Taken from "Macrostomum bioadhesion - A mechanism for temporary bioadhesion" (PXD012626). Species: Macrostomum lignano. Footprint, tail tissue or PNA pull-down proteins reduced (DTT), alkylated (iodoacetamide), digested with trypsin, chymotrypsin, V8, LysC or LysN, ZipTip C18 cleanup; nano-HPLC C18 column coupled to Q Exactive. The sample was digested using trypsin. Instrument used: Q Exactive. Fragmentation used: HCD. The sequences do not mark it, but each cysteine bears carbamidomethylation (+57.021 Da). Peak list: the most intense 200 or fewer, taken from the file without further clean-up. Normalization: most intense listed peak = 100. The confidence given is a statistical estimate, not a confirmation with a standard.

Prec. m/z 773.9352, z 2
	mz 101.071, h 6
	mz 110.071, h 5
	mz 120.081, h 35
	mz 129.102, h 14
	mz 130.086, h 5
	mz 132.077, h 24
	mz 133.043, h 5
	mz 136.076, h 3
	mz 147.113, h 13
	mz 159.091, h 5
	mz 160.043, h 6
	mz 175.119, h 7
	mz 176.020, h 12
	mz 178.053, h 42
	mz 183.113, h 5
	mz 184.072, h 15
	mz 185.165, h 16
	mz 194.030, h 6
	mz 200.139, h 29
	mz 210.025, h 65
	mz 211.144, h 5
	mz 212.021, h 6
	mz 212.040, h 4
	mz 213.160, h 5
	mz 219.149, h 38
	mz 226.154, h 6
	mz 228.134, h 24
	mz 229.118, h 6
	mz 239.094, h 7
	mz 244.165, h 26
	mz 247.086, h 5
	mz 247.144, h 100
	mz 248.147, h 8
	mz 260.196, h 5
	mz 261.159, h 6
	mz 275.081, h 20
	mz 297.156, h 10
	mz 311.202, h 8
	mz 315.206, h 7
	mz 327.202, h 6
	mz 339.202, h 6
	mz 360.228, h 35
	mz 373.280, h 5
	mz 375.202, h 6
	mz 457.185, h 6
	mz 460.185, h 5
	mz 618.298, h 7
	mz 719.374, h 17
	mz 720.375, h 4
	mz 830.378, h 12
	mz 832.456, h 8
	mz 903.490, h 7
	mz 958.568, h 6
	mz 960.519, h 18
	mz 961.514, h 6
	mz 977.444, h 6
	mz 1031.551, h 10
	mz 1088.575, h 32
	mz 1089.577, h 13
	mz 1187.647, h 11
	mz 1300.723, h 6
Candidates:
  VFLVGAGALGCELLK: very strong
Modified residues: only the fixed ones
Molecular formula: C71H119N17O19S
Calculated mass: 1545.8589 Da
Mass error: -2.0 ppm
Explained intensity: 53%
Residues the ladder does not order: V1-F2, G10-E12
Peak annotations: 147.113 = y1 | 260.196 = y2 | 373.280 = y3 | 719.374 = y6 | 832.456 = y7 | 903.490 = y8 | 960.519 = y9 | 1031.551 = y10 | 1088.575 = y11 | 1187.647 = y12 | 1300.723 = y13 | 247.144 = b2 | 360.228 = b3 | 129.102 = y1-H2O | 130.086 = y1-NH3 | 219.149 = a2 | 185.165 = int. LV-CO | 213.160 = int. LV | 228.134 = int. VGA | 261.159 = int. FL | 460.185 = int. LGCE | 120.081 = F immonium | 133.043 = C(cam) immonium | 248.147 = b2 iso1 | 720.375 = y6 iso1 | 961.514 = y9 iso1 | 1089.577 = y11 iso1